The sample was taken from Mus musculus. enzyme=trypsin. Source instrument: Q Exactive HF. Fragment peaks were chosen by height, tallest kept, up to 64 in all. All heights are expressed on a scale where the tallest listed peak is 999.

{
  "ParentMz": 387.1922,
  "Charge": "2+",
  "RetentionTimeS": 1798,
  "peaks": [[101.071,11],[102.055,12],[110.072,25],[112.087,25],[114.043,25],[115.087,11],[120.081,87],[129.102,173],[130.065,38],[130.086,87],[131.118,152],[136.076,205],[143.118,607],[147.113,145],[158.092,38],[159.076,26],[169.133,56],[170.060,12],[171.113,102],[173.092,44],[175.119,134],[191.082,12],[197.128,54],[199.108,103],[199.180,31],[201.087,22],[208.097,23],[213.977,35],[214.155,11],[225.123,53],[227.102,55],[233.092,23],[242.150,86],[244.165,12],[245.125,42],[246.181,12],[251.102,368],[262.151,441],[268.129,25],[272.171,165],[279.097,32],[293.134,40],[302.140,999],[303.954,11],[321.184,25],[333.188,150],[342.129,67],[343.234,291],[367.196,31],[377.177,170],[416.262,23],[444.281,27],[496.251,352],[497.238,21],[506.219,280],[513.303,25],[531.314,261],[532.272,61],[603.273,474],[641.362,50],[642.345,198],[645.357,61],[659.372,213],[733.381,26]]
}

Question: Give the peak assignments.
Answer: y1+ 175.119 | y2+ 262.151 | y3+ 377.177 | y4+ 506.219 | y5+ 603.273 | y5++ 302.140 | b2+ 171.113 | y1-NH3+ 158.092 | y2-NH3+ 245.125 | y5-H2O++ 293.134 | a2+ 143.118 | internal-PE-CO 199.108 | internal-PE 227.102 | internal-PED 342.129 | Imm-E 102.055 | Imm-R-NH3 112.087

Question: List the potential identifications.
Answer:
1) GLPEDSR (98%)

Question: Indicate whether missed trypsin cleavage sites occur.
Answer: None.